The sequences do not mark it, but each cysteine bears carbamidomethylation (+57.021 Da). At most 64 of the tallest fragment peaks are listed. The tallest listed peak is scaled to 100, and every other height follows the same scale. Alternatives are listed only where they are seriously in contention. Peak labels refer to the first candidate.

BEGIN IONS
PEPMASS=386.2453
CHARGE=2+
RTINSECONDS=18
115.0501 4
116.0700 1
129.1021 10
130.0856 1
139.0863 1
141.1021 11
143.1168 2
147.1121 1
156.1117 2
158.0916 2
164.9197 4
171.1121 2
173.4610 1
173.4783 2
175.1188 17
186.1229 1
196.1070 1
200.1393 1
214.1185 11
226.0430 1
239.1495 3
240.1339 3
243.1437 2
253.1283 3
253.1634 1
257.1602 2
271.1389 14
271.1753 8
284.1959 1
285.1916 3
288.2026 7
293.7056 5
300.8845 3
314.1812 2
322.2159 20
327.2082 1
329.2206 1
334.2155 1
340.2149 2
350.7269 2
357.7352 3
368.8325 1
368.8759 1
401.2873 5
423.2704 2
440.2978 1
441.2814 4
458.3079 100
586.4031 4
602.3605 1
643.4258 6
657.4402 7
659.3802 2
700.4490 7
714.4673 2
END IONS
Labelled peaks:
175.1188	y1
288.2026	y2
458.3079	y4
586.4031	y5
293.7056	y5(2+)
657.4402	y6
329.2206	y6(2+)
314.1812	b3
271.1753	y2-NH3
440.2978	y4-H2O
441.2814	y4-NH3
285.1916	y5-NH3(2+)
158.0916	a2
143.1168	int. VA-CO
171.1121	int. VA
200.1393	int. AK
284.1959	int. VAL
Candidates:
* NAKVALR, 80%
* ANKVLAR, 15%
More than one peptide fits the precursor and some of the fragments.
Measured neutral mass: 770.476 Da

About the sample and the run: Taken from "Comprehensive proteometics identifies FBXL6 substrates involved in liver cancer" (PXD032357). The origin of the sample is Mus musculus. Tissue ground in liquid nitrogen, lysed in 8 M urea with protease inhibitors and sonicated; proteins digested and ubiquitinated peptides enriched for label-free quantitative ubiquitomics on an Orbitrap Fusion. Sample conditions: material: liver tissue; health: tumour-adjacent tissue. Digestion: trypsin. The fragmentation method was HCD, and the measurements were made on Orbitrap Fusion.